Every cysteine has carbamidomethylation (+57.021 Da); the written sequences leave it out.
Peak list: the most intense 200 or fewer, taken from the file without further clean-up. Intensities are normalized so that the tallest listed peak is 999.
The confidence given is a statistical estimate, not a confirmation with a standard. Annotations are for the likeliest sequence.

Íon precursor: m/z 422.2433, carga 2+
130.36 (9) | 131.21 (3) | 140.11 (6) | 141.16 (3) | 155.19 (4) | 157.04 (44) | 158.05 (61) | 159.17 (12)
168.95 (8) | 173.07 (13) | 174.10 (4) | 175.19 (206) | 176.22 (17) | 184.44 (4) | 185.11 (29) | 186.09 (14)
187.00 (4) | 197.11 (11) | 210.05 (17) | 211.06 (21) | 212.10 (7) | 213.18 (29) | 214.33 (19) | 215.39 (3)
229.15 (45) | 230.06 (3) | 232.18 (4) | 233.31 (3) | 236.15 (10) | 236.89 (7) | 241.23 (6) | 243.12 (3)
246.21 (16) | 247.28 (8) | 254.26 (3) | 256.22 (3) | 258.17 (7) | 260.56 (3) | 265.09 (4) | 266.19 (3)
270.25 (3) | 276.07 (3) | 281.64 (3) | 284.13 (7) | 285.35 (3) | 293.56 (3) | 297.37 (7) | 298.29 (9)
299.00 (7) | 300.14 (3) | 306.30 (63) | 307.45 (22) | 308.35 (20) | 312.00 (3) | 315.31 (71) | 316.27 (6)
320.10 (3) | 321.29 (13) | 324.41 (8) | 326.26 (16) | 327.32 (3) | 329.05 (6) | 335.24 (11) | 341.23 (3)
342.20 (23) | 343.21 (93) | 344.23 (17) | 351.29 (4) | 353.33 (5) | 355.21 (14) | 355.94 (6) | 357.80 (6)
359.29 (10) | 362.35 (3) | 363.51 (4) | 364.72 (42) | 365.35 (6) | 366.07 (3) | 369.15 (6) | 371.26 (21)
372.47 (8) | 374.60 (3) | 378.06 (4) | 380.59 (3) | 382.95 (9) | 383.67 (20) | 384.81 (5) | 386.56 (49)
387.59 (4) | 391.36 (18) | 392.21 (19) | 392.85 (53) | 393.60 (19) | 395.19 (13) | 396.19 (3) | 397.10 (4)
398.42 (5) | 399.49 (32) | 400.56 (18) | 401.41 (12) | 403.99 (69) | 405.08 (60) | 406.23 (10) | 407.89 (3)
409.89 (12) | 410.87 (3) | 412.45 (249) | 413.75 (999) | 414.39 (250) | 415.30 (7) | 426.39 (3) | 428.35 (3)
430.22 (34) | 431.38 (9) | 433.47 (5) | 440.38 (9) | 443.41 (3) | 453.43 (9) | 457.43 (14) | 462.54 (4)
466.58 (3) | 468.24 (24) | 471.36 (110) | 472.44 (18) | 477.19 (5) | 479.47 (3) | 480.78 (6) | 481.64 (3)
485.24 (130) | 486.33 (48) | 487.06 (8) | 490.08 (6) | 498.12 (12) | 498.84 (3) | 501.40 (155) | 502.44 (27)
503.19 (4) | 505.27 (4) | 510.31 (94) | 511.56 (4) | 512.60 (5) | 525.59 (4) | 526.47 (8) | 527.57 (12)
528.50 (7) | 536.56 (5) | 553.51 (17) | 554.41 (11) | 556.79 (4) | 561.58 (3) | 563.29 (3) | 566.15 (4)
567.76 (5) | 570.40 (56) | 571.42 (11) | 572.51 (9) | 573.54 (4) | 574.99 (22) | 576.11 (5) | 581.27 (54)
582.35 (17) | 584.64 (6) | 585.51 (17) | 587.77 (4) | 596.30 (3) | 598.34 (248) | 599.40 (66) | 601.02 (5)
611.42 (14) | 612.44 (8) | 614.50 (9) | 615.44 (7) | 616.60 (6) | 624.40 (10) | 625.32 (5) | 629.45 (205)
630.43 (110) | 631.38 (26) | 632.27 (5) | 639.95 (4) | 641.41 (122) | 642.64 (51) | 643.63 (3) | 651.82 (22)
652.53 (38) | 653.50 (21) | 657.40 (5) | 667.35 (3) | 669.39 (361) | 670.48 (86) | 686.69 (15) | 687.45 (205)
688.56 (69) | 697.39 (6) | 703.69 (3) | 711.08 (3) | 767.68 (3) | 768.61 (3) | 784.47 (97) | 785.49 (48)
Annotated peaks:
y1 +R	175.19
y5	501.40
y6 +E	630.43
y7 +G	687.45
b3 +RGE	343.21
b5 +AA	485.24
b6 +L	598.34
b7 +A	669.39
y1-NH3	158.05
y2-NH3	229.15
y3-NH3	342.20
b5-NH3	468.24
b6-NH3	581.27
a3	315.31
a6	570.40
a7	641.41
b5 isotope	486.33
y5 isotope	502.44
b6-NH3 isotope	582.35
b6 isotope	599.40
y6 isotope	631.38
b7 isotope	670.48
y7 isotope	688.56
Possible peptides:
  RGEAALAR, 0.99
Modifications: none
Elemental formula: C34H62N14O11
Calculated mass: 842.4722 Da
Error: -0.2 ppm
Bonds covered: 6 of 7
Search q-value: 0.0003
Residues whose order the peaks leave open: none

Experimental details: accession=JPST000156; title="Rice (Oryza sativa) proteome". Organism of origin: Oryza sativa. Sample conditions: material: undifferentiated cultured cells; extract: tryptic digest. The peptides result from digestion with trypsin. The instrument in this experiment was LTQ Orbitrap. Fragment masses are of low resolution, good to about 0.5 m/z.